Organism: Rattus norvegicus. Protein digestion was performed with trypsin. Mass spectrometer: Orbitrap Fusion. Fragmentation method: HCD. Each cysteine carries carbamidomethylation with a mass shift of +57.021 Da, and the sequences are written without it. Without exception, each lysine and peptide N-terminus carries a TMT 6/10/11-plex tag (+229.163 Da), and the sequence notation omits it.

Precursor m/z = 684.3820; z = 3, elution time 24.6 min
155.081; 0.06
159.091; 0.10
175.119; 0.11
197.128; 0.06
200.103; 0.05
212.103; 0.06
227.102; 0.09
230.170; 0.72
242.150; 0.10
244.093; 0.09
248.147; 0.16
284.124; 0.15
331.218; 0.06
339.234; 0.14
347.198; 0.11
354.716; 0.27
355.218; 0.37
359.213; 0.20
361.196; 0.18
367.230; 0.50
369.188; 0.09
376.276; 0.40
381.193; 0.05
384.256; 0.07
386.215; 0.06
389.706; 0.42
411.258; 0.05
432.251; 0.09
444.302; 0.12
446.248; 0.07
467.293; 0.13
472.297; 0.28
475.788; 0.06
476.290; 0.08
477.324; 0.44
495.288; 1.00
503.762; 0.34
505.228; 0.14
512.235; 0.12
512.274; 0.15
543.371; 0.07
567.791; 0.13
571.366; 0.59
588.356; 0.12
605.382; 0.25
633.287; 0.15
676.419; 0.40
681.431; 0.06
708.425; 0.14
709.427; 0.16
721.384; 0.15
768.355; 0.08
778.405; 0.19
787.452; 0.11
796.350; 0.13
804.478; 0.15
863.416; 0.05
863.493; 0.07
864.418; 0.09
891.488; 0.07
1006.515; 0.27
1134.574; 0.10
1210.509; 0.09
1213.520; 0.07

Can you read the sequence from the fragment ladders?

The precursor ion (m/z 684.3820, charge 3+) has a neutral mass of 2050.124 Da.

y series from the C-terminal end, starting value H2O + H+ (19.018):
y1 376.276: +357.258 = K(+229.16)
y2 477.324: +101.048 = T
y3 605.382: +128.058 = Q
y4 676.419: +71.037 = A
y5 804.478: +128.059 = Q
Between the last y ion and the whole peptide (MH+): 1246.65 = a stretch that the mass alone does not identify

Beginning at a proton (1.007), read the b ions from the N-terminus:
b1 367.230: +366.223 = H with the terminal +229.16
b2 495.288: +128.058 = Q
b4 721.384: +226.096 = possibly E + P (order not shown)
b5 778.405: +57.021 = G
b6 891.488: +113.083 = L/I
b7 1006.515: +115.027 = D
b8 1134.574: +128.059 = Q

Given the precursor mass, the b ion at 1134.574 and the y ion at 804.478 break bonds that are 113.09 apart: L/I

Reading, N- to C-terminus: HQ<gap 226.096>GLDQLQAQTK (unresolved stretches are given as masses). I and L are not distinguished.

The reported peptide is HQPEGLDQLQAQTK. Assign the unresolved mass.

The gap of 226.096 is PE, calculated 226.095.
Peptide mass: 2050.121 Da (calculated).

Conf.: confident
Peaks accounted for: internal-QA 200.103 | internal-PE 227.102 | tag ion 230.170 | internal-QL 242.150 | internal-DQ 244.093 | b2(2+) 248.147 | internal-PEG 284.124 | a1 339.234 | b4(2+) 361.196 | b1 367.230 | y1 376.276 | b5-NH3(2+) 381.193 | b5(2+) 389.706 | b6(2+) 446.248 | a2 467.293 | y2 477.324 | b2 495.288 | b7(2+) 503.762 | internal-PEGLD 512.235 | b8(2+) 567.791 | y3-NH3 588.356 | y3 605.382 | y4 676.419 | b4 721.384 | b5 778.405 | y5-NH3 787.452 | y5 804.478 | a6 863.493 | b6 891.488 | b7 1006.515 | b8 1134.574